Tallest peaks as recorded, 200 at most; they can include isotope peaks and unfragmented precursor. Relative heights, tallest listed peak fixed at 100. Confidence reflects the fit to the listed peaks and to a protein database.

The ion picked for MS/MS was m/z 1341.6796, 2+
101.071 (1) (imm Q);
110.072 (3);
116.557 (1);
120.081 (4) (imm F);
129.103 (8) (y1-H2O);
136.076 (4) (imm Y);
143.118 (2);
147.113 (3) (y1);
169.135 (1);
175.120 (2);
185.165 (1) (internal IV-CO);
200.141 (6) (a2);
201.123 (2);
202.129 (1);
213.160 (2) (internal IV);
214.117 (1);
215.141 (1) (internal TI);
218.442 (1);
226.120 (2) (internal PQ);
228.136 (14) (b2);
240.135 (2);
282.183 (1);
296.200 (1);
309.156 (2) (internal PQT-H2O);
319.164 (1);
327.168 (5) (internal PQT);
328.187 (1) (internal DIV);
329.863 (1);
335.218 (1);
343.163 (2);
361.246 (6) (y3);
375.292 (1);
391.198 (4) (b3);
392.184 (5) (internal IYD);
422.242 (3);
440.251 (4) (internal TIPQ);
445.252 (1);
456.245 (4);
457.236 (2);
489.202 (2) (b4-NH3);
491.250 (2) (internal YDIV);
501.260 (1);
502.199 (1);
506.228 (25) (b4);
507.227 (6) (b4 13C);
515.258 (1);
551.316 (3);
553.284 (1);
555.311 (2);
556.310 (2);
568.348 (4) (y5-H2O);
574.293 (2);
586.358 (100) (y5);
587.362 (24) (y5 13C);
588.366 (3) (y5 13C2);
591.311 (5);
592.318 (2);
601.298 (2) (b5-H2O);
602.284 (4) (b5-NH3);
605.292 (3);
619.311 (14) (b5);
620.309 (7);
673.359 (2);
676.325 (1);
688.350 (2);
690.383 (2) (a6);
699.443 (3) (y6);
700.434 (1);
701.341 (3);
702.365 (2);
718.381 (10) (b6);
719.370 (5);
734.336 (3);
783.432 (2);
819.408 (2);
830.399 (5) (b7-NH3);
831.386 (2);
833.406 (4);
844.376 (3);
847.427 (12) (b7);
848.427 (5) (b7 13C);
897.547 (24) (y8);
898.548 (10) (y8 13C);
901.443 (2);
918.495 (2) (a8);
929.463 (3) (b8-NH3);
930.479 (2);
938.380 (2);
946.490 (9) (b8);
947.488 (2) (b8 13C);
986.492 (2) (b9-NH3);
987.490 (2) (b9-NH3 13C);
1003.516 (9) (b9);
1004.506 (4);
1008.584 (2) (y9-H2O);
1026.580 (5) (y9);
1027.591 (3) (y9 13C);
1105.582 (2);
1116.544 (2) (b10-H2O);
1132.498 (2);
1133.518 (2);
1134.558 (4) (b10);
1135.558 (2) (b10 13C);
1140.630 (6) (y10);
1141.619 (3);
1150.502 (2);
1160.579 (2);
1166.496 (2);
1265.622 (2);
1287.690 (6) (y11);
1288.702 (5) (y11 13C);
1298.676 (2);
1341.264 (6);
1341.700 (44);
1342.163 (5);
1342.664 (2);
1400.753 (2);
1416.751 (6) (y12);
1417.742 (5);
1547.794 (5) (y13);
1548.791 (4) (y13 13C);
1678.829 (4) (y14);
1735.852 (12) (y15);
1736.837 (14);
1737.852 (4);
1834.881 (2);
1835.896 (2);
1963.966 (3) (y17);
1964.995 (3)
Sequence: NIYDIVEVGMMEFNEPTIPQTIK picked at isotope +1 (probable, 90%)
Modified residues: none
Molecular formula: C120H189N27O38S2
Intensity explained: 66%
Cleavages seen: 18 of 22

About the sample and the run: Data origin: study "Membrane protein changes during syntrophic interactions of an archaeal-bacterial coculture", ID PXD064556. Organisms in this study: Nitratidesulfovibrio vulgaris str. Hildenborough and Methanococcus maripaludis S2. Recorded for this sample: material: whole cells; medium: CCMA medium, anaerobic, 37 °C; time: stationary phase. For digestion, trypsin was used. Acquisition details: instrument Orbitrap Exploris 480, fragmentation HCD.